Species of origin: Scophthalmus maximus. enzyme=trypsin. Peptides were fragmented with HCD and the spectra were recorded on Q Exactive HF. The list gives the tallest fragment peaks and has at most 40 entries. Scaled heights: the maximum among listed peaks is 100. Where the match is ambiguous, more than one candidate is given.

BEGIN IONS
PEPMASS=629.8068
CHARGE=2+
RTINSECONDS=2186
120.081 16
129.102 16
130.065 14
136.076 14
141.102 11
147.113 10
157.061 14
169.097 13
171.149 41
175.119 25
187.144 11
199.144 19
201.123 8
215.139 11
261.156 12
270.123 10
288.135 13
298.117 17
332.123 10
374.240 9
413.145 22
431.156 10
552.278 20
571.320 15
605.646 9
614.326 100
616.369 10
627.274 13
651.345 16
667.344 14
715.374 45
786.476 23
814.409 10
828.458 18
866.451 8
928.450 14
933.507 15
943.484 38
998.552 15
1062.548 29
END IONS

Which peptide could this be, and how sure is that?
EWDLTPVQDR, high

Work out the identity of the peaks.
y1 (175.119) | int(LT-CO) (187.144) | int(LT) (215.139) | a2 (288.135) | b2-H2O (298.117) | b3-H2O (413.145) | b3 (431.156) | y5 (614.326) | b5-H2O (627.274) | y6 (715.374) | y7 (828.458) | y8 (943.484)

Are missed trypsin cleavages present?
No missed cleavages.

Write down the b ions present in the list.
b3.